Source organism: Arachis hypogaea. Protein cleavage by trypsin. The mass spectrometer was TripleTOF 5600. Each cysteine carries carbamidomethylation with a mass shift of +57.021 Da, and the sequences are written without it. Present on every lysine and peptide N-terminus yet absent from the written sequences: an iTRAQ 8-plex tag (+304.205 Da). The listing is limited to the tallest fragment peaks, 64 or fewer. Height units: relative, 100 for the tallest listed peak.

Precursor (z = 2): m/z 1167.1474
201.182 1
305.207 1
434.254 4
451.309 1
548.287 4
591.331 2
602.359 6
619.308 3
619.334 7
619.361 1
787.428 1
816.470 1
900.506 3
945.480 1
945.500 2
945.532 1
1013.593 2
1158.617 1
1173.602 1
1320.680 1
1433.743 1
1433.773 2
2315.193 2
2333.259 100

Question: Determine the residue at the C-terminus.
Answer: The residue is arginine (R).

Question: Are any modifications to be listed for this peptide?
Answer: No, there is none to report.

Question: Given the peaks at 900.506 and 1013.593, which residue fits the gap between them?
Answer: A difference of 113.087 is observed; it matches leucine or isoleucine (L/I), residue mass 113.084.

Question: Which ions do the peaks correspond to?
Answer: 434.25 b1, 591.33 a3, 602.36 y6, 619.33 b3, 787.43 b5, 816.47 y8, 900.51 b6, 945.50 y9, 1013.59 b7, 1158.62 precursor-NH3 2+, 1173.60 y11, 1320.68 y12, 1433.77 y13, 2333.26 precursor

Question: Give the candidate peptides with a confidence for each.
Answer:
* ENAPAIIFIDEVDAIATAR (99%)

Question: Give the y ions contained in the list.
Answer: y6, y8, y9, y11, y12 and y13.

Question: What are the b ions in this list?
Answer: b1, b3, b5, b6 and b7.

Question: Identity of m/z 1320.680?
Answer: m/z 1320.680 is labelled y12, which refers to the last 12 residues (FIDEVDAIATAR), charge 1+.

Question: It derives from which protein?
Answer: 26S proteasome regulatory subunit 6B homolog (Ahy_A01g003134, A0A445ESM3), residues 260 to 278.